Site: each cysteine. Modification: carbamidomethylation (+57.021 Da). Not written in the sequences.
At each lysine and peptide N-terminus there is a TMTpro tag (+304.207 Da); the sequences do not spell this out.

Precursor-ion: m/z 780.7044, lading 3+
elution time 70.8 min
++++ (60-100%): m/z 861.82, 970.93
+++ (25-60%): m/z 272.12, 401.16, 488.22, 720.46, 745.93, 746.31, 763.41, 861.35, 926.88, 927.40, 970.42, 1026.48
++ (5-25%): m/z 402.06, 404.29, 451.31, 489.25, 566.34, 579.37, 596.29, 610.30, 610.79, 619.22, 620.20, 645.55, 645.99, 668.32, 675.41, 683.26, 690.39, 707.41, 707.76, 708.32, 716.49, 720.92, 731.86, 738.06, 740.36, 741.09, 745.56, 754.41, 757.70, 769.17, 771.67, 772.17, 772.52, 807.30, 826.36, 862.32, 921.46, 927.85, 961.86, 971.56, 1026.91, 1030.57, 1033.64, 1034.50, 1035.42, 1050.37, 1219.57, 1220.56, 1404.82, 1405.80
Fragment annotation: 272.12 = y2 +PR, 401.16 = y3 +E, 488.22 = y4 +S, 619.22 = y5 +M, 690.39 = y6 +A, 921.46 = y8 +CA, 1050.37 = y9 +E, 683.26 = y12++ +GWA, 404.29 = b1 +V, 675.41 = b4 +VTA, 1033.64 = b8, 1219.57 = b9 +W, 610.79 = b9++, 645.99 = b10++ +A, 826.36 = b13++ +ECA, 861.82 = b14++ +A, 927.40 = b15++ +M, 970.93 = b16++ +S, 1035.42 = b17++ +E, 489.25 = y4 isotope, 620.20 = y5 isotope
Ranked matches: {"VVTADGEGWAECAAMSEPR": 0.99}
Modifications: only the fixed ones; Molecular formula: C92[13C]7H155N25[15N]2O34S2; Calculated monoisotopic mass: 2339.0847 Da; Error: +2.9 ppm; Cleavages seen: 12 of 18; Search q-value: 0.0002; Protein match: o-succinylbenzoate synthase (KY5_7740, A0A291QMH2); Location: 36-54; Residues whose order the peaks leave open: V2-A4, D5-E7, C12-A13, P18-R19

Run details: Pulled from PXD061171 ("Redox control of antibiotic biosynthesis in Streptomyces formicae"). Taxonomy: Streptomyces formicae. Conditions of this sample: material: whole-cell biomass; medium: SFM agar; time: 5 days growth. The peptides come from proteins digested with trypsin. Instrument and fragmentation method: Orbitrap Eclipse, CID. Low-resolution MS/MS; allow 0.5 m/z on fragment masses.